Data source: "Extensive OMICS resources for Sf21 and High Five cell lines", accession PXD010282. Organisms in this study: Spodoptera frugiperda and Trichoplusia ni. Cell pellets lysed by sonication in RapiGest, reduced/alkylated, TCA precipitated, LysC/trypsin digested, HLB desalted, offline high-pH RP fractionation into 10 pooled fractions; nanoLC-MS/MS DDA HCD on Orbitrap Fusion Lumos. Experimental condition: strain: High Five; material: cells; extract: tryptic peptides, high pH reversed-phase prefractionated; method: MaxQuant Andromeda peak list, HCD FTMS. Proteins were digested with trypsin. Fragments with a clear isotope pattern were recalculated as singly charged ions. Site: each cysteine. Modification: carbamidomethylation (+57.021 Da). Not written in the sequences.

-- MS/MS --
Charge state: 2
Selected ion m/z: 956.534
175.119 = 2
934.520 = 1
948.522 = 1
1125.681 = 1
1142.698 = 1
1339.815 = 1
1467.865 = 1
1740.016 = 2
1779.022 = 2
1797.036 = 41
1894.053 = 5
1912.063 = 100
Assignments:
  175.119 y_1
  1125.681 y_11-NH3
  1142.698 y_11
  1339.815 y_13-NH3
  1467.865 y_15-NH3
  1740.016 y_18
  1779.022 y_19-H2O
  1797.036 y_19
  1912.063 precursor
Candidate: DGPSAGATIATALASLALRR
How sure: 60%
Next best: something else [40%]